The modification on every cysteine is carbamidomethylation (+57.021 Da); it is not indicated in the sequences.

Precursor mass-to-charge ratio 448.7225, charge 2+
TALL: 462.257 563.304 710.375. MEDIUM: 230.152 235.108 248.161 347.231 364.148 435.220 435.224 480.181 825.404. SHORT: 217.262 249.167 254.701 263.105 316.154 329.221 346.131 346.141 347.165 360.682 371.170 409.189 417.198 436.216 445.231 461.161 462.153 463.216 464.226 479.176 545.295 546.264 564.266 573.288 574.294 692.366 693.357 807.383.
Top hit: ADFTDVTK (prob. 99%)
Formula: C39H61N9O15; Calculated monoisotopic mass: 895.4287 Da; Mass error: +1.9 ppm; Explained intensity: 70%; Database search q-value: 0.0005; Precursor neutral mass: 895.430 Da
Annotation: 230.15 (y2-H2O) | 235.11 (int DF-CO) | 248.16 (y2) | 263.11 (int DF) | 316.15 (int TDV) | 329.22 (y3-H2O) | 347.23 (y3) | 417.20 (int TDVT) | 445.23 (y4-NH3) | 462.26 (y4) | 479.18 (int DFTD) | 545.30 (y5-H2O) | 563.30 (y5) | 692.37 (y6-H2O) | 693.36 (y6-NH3) | 710.38 (y6) | 807.38 (y7-H2O) | 825.40 (y7)

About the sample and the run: This one is from Ovis aries. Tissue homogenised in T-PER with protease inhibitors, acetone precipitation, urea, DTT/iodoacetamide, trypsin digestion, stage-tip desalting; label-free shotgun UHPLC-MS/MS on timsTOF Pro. Protease for the digest: trypsin. The peptides were measured on timsTOF Pro.